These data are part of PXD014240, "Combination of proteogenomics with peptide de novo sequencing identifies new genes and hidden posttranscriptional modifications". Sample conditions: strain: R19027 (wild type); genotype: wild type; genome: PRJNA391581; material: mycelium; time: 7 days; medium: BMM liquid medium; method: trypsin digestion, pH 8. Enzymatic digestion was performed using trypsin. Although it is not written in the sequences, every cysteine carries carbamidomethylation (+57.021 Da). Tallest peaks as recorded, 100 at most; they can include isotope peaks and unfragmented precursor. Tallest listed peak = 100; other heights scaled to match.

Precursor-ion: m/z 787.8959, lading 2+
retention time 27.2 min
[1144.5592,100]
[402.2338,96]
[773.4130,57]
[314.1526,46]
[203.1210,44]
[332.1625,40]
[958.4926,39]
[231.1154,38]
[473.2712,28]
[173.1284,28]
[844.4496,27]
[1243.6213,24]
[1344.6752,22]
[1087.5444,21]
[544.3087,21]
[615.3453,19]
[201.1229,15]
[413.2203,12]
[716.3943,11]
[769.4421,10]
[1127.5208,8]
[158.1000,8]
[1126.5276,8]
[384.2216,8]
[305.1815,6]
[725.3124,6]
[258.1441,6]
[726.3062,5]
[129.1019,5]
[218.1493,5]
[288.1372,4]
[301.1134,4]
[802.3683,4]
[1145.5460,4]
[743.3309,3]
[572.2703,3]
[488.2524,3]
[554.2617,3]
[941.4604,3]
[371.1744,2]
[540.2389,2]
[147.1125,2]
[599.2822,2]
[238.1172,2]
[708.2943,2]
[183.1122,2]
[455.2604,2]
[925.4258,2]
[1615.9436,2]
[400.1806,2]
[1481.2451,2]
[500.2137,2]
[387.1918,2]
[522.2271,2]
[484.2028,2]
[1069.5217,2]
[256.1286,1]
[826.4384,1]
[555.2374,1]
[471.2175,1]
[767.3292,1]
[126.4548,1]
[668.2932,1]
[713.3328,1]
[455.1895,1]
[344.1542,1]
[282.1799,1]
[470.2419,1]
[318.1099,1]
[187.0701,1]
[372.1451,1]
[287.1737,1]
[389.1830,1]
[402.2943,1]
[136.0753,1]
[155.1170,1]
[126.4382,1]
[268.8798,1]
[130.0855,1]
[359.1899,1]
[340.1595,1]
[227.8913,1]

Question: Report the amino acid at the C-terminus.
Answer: Lysine, i.e. K.

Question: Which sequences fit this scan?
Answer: MVTVGENAGTAAAPSAK
Probability correct: 99%

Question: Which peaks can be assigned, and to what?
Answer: 147.11 -> y1 | 218.15 -> y2 | 305.18 -> y3 | 402.23 -> y4 | 473.27 -> y5 | 544.31 -> y6 | 615.35 -> y7 | 716.39 -> y8 | 773.41 -> y9 | 844.45 -> y10 | 958.49 -> y11 | 1087.54 -> y12 | 1144.56 -> y13 | 1243.62 -> y14 | 1344.68 -> y15 | 231.12 -> b2 | 332.16 -> b3 | 488.25 -> b5 | 802.37 -> b8 | 129.10 -> y1-H2O | 130.09 -> y1-NH3 | 201.12 -> y2-NH3 | 287.17 -> y3-H2O | 384.22 -> y4-H2O | 455.26 -> y5-H2O | 826.44 -> y10-H2O | 941.46 -> y11-NH3 | 1069.52 -> y12-H2O | 1127.52 -> y13-NH3 | 314.15 -> b3-H2O | 413.22 -> b4-H2O | 470.24 -> b5-H2O | 599.28 -> b6-H2O | 713.33 -> b7-H2O | 203.12 -> a2 | 187.07 -> GE internal | 238.12 -> APS-H2O internal | 256.13 -> APS internal | 258.14 -> TVG internal | 301.11 -> GEN internal | 344.15 -> NAGT internal | 400.18 -> VGEN internal

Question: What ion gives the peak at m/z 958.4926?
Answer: The ion y11 accounts for m/z 958.4926: the last 11 residues (NAGTAAAPSAK), charge 1+.

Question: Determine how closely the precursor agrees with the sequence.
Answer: Taking 787.8958 as the calculated m/z, the error equals +0.2 ppm.

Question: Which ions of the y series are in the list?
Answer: y1, y2, y3, y4, y5, y6, y7, y8, y9, y10, y11, y12, y13, y14 and y15.